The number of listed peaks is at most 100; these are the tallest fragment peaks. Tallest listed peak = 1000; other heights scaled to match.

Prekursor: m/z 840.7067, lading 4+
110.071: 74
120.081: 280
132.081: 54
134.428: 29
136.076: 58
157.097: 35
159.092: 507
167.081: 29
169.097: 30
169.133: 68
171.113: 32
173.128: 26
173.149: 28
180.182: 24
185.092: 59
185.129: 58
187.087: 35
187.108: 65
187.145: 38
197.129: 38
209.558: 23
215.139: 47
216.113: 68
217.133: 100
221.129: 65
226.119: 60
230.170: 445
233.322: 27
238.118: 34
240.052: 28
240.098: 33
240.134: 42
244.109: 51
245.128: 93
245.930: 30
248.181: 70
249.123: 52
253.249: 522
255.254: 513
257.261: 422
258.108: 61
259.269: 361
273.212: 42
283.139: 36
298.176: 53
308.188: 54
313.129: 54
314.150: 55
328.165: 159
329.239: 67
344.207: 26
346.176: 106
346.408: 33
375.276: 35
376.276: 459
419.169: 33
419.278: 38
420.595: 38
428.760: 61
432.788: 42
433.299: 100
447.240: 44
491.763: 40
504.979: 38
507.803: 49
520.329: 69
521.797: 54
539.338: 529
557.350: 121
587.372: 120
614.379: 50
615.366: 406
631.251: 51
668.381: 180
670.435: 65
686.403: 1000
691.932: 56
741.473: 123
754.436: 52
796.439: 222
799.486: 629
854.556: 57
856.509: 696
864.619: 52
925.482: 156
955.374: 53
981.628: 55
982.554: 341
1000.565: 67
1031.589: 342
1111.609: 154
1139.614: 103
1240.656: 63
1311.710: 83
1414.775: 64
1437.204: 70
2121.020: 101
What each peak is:
y1 +K[+229.1629] 376.28
y2 +Y 539.34
y3 +E 668.38
y4 +Q 796.44
y5 +E 925.48
y7 +TL 1139.61
y8 +T 1240.66
y9 +A 1311.71
b4 615.37
b5 +A 686.40
b6 +L 799.49
b7 +G 856.51
b9-H2O 1111.61
a1 273.21
a4 587.37
internal SP-CO 157.10
internal SP-H2O 167.08
internal SV-H2O 169.10
internal VA 171.11
internal SP 185.09
internal AL 185.13
internal SV 187.11
internal TL-CO 187.15
internal TL-H2O 197.13
internal TL 215.14
internal GW-CO 216.11
internal PF-CO 217.13
internal FT-CO 221.13
internal EQ-H2O 240.10
internal GW 244.11
internal PF 245.13
internal FT 249.12
internal EQ 258.11
internal PFT-H2O 328.17
internal PFT 346.18
imm(F) 120.08
imm(Y) 136.08
imm(W) 159.09
intact tag 230.17
First choice: [+229.1629]-ATNVALGWSVALGSPFTFATTLEQEYK[+229.1629]
Confidence: 0.90
Modifications: a TMT 6/10/11-plex tag on the N-terminus and a TMT 6/10/11-plex tag on K27
Bonds covered: 12 of 26
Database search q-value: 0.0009
Measured neutral mass: 3358.798 Da

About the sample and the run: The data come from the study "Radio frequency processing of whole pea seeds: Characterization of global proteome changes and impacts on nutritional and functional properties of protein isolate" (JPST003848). The sample under study is from Lathyrus oleraceus subsp. oleraceus. Sample details: material: seed protein isolate. The proteins underwent trypsin digestion. MS used: Q Exactive.